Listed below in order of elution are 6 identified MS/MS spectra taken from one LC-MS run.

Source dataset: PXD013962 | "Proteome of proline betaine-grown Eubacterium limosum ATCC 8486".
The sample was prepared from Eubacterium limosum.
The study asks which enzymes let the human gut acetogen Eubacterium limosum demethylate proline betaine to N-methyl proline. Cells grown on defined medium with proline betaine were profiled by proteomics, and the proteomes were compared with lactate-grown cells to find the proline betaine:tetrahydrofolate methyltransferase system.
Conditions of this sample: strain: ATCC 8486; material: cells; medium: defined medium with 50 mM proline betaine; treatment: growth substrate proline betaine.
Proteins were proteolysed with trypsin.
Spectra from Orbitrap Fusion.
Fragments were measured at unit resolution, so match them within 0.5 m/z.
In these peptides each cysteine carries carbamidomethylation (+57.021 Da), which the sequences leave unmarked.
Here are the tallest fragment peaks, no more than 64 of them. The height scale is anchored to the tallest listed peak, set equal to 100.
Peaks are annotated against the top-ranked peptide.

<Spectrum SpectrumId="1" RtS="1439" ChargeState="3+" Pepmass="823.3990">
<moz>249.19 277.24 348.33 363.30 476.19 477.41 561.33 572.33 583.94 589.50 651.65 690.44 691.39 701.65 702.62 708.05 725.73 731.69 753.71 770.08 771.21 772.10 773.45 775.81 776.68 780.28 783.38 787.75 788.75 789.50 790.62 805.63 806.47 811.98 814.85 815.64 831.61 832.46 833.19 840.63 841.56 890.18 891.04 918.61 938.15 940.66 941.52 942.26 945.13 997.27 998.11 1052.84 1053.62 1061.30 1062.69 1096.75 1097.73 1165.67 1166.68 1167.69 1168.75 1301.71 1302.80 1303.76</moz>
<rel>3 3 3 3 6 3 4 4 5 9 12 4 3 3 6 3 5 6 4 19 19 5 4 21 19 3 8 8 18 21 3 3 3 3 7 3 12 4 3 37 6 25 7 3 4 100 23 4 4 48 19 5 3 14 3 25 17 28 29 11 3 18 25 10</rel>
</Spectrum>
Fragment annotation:
- y14++, 775.81
- y15++ +E, 840.63
- y16++ +V, 890.18
- y17++ +T, 940.66
- y18++ +I, 997.27
- y19++ +Q, 1061.30
- y20++ +A, 1096.75
- b2+ +LY, 277.24
- b3+ +A, 348.33
- b4+ +Q, 476.19
- b5+ +I, 589.50
- b6+ +T, 690.44
- b7+ +V, 789.50
- b8+ +E, 918.61
- b15++, 788.75
- y15-H2O++, 831.61
- b5-NH3+, 572.33
- b12-H2O+, 1301.71
- b12-H2O++, 651.65
- a2+, 249.19
- b7+ iso1, 790.62
First choice: LYAQITVEPGCSIGSHEHVNEK [fairly confident, 90%]
Molecular formula: C106H166N30O36S

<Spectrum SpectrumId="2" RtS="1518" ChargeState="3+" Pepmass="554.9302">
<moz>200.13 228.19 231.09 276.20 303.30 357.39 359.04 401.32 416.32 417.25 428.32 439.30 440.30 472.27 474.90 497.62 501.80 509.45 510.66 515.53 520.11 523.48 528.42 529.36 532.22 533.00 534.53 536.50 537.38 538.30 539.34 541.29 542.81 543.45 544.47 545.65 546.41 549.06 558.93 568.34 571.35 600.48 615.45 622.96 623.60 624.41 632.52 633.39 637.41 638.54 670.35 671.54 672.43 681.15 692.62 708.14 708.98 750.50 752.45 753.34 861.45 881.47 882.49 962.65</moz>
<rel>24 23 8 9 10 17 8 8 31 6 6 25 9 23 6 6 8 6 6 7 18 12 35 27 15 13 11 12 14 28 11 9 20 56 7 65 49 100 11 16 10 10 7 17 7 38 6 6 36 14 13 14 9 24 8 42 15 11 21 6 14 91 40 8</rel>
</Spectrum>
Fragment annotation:
- y2+ +QR, 303.30
- y3+ +I, 416.32
- y5+ +AL, 600.48
- b2+ +TE, 231.09
- b4+ +GI, 401.32
- b10++, 532.22
- b12++ +AL, 624.41
- b13++ +I, 681.15
- y8-H2O++, 428.32
- b11-H2O++, 558.93
- b12-H2O++, 615.45
- precursor-H2O+++, 549.06
- y3+ iso1, 417.25
First choice: TEGICDNDGTALIQR [confident, 99%]
Molecular formula: C66H111N21O27S

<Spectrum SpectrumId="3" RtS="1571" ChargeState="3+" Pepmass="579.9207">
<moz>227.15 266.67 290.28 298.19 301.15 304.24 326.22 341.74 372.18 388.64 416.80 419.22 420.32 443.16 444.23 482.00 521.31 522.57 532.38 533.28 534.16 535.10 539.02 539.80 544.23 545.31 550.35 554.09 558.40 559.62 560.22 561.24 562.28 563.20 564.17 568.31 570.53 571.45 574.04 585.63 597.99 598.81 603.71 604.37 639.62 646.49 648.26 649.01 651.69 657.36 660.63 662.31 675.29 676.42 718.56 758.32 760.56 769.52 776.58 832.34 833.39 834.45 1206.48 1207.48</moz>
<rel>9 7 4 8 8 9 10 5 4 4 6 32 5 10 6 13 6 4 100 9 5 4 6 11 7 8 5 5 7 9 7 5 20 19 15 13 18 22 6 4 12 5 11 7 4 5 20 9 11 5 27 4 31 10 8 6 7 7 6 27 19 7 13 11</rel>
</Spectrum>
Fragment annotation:
- y2+ +DR, 290.28
- y3+ +E, 419.22
- y4++ +I, 266.67
- y8++, 482.00
- y10++ +MT, 597.99
- y11++ +T, 648.26
- y13++ +LE, 769.52
- b4+, 443.16
- b5+ +T, 544.23
- b6+ +M, 675.29
- b7++ +T, 388.64
- b11+, 1206.48
- b11++, 603.71
- b12++ +I, 660.63
- b6-H2O+, 657.36
- b7-H2O+, 758.32
- y9++ or y4+, 532.38
- y3+ iso1, 420.32
- b6+ iso1, 676.42
- b11+ iso1, 1207.48
First choice: AELETMTDEGEIEDR [confident, 99%]
Molecular formula: C69H112N18O32S

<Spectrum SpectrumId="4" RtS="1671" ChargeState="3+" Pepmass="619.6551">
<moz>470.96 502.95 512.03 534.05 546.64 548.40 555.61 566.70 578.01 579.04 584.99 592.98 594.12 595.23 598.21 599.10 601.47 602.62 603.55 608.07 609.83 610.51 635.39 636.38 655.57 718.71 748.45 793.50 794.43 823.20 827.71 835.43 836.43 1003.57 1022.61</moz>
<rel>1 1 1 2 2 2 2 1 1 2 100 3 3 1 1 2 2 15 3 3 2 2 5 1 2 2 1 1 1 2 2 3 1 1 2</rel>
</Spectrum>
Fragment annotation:
- y5+, 548.40
- y6+ +S, 635.39
- y8+ +SI, 835.43
- b13++, 655.57
- b12-H2O++, 602.62
- y6+ iso1, 636.38
- y8+ iso1, 836.43
First choice: NLVHLMGGSISISSEQGK [fairly confident, 90%]
Molecular formula: C78H133N23O27S

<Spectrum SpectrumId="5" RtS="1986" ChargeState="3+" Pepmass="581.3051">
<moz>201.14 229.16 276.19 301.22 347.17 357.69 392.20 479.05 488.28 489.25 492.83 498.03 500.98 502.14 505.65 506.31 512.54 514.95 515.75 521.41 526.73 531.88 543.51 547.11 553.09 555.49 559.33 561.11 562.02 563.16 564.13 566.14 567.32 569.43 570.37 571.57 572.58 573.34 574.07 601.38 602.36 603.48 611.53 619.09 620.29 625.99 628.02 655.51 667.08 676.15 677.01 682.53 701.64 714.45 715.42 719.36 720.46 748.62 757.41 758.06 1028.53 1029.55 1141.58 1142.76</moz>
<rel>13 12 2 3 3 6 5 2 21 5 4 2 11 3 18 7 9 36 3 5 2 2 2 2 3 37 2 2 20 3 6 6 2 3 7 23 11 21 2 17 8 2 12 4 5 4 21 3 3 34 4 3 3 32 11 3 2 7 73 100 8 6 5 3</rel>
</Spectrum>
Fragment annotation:
- y2+ +EK, 276.19
- y4+ +PD, 488.28
- y5+ +L, 601.38
- y5++, 301.22
- y6+ +I, 714.45
- y9++ +HTA, 512.54
- y10++ +V, 562.02
- y11++ +V, 611.53
- y12++ +E, 676.15
- y13++ +Y, 757.41
- b2+ +DL, 229.16
- b3+ +Y, 392.20
- b4+ +E, 521.41
- b5+ +V, 620.29
- b6+ +V, 719.36
- b9+ +HTA, 1028.53
- b9++, 514.95
- b10+ +I, 1141.58
- b10++, 571.57
- b11++ +L, 628.02
- a2+, 201.14
- y13+++ or b9-H2O++, 505.65
- y4+ iso1, 489.25
- y6+ iso1, 715.42
- b9+ iso1, 1029.55
- b10+ iso1, 1142.76
First choice: DLYEVVHTAILPDEK [confident, 99%]
Molecular formula: C79H124N18O26

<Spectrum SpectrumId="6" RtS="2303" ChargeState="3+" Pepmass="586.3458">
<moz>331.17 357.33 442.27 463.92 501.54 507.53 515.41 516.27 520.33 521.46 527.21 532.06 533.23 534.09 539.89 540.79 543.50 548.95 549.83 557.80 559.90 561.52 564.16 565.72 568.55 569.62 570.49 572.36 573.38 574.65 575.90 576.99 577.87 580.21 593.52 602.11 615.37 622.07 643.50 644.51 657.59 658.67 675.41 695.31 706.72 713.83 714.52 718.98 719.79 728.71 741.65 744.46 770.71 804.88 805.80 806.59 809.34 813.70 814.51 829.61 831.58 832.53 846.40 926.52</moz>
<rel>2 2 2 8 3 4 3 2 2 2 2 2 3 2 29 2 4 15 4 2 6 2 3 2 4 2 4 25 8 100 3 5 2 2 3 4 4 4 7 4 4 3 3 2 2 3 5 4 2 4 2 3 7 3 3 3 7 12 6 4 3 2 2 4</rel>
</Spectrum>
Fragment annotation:
- y3+ +IAK, 331.17
- y5+ +AL, 515.41
- y6+ +G, 572.36
- y7+ +A, 643.50
- y8+ +T, 744.46
- y9+ +S, 831.58
- y12++ +GFI, 574.65
- b8+, 813.70
- b9+ +I, 926.52
- b11-H2O++, 548.95
- y6+ iso1, 573.38
- y7+ iso1, 644.51
- b8+ iso1, 814.51
First choice: VPVVVDGFISTAGALIAK [confident, 99%]
Molecular formula: C82H137N19O23